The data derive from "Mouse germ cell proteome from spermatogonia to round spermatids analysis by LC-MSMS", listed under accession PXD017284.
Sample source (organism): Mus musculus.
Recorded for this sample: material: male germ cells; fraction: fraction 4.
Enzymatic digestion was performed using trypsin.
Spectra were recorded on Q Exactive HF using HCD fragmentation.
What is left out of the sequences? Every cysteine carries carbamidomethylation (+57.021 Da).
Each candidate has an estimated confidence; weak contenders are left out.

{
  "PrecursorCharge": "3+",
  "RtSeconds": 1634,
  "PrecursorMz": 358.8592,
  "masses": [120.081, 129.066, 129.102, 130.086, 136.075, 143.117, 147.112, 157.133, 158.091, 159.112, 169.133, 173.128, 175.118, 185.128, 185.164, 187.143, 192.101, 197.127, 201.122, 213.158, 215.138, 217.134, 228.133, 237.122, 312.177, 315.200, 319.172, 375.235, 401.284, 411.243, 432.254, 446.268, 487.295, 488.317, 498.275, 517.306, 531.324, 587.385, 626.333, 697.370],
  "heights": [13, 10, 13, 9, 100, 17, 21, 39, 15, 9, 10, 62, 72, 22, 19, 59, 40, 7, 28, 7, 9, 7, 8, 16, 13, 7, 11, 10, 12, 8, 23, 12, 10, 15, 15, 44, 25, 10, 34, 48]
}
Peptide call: YTIAGASVHR
Est. probability: 0.99
Precursor mass error: -5.6 ppm
Cleavages seen: 6 of 9
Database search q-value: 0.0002
Residues whose order the peaks leave open: Y1-I3, G5-A6
Assignments: 136.075 (Imm-Y), 158.091 (y1-NH3), 175.118 (y1), 237.122 (a2), 312.177 (y2), 411.243 (y3), 498.275 (y4), 626.333 (y6), 697.370 (y7)